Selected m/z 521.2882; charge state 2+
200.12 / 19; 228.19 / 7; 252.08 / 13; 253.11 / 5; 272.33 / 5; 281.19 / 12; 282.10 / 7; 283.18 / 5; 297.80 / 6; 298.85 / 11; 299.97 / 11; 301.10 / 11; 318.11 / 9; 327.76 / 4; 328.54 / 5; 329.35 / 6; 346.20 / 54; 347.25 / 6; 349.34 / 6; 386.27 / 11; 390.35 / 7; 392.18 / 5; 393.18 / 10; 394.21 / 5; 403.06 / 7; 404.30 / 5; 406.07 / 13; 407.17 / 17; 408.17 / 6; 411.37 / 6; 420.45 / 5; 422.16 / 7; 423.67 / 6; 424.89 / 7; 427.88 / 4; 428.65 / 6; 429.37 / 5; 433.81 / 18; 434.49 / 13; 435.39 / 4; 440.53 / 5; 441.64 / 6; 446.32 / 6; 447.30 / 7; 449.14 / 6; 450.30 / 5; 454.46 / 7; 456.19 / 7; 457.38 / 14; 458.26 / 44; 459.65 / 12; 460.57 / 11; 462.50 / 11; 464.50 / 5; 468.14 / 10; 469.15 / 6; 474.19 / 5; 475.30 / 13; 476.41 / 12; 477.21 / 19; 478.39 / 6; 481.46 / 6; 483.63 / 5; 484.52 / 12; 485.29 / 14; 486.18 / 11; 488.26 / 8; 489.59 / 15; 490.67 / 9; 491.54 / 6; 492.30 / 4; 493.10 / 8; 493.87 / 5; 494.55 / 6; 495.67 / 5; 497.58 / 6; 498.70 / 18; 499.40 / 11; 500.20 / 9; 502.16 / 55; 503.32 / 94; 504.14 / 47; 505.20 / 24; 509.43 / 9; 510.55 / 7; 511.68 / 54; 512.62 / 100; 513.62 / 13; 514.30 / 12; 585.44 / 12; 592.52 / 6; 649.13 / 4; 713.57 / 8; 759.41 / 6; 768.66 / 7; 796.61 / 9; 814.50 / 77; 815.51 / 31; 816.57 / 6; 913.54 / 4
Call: [+57.0215]-AVTKYTSSK
Est. probability: 0.30
Observed mass: 1040.562 Da
Explained peaks: 422.16: y4, 585.44: y5, 814.50: y7, 913.54: y8, 228.19: b2, 200.12: a2, 457.38: b4 or y8^2, 512.62: p-H2O^2, 815.51: y7 isotope

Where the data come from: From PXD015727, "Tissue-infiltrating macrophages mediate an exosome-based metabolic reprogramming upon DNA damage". The sample was sourced from Mus musculus. Recorded for this sample: run type: fraction series; material: bone marrow-derived macrophage conditioned medium; medium: serum-free medium; time: 24 hours culture; extract: SDS-PAGE gel slices, in-gel trypsin digest. Enzyme used for proteolysis: trypsin. The instrument used was LTQ Orbitrap. Fragments were measured at unit resolution, so match them within 0.5 m/z.